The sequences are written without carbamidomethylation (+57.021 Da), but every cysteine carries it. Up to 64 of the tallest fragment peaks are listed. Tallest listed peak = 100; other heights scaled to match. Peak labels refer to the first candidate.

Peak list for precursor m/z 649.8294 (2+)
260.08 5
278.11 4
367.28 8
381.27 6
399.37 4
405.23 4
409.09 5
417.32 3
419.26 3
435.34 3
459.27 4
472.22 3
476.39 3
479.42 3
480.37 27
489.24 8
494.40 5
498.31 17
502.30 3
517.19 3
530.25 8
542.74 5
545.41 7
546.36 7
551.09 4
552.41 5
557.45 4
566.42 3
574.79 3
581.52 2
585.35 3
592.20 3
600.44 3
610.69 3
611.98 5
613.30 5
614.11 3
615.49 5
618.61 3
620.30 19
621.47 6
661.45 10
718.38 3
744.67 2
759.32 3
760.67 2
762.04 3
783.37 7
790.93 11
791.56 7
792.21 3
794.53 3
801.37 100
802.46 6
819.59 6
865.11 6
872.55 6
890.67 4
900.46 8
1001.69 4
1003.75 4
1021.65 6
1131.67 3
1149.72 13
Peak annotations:
y2 278.11
b4-H2O 381.27
b4 399.37
b5-H2O or y4 480.37
b5 498.31
y6-H2O 620.30
y6-H2O isotope 621.47
b6 661.45
y7-H2O 783.37
a8 791.56
y7 801.37
y7 isotope 802.46
b8 819.59
b9-H2O 872.55
b9 890.67
y8 900.46
b10 1021.65
b11-H2O 1131.67
b11 1149.72
ID: AILTVYGTAMQM
Chance of being right: 0.99
Mods: none
Formula: C57H95N13O17S2
Calculated mass: 1297.6410 Da
Precursor error: +2.5 ppm
Intensity explained: 58%
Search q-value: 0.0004
Protein match: Large ribosomal subunit protein uL11 (rplK, Q600J6)
Position in protein: 121-132
Cleavage: one end was not made by the enzyme
Order not shown by the fragments: A1-T4, G7-T8

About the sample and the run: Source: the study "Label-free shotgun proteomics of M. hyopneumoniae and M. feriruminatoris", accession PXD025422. Species listed for the study: Mesomycoplasma hyopneumoniae 232 and Mycoplasma feriruminatoris. Sample details: strain: 232; material: cells; medium: Hayflick medium without glucose with 0.5% sodium pyruvate; time: 48 h growth. Peptides were produced with trypsin as the protease. The instrument was LTQ Orbitrap Velos, and the fragmentation method was CID. Low-resolution MS/MS; allow 0.5 m/z on fragment masses.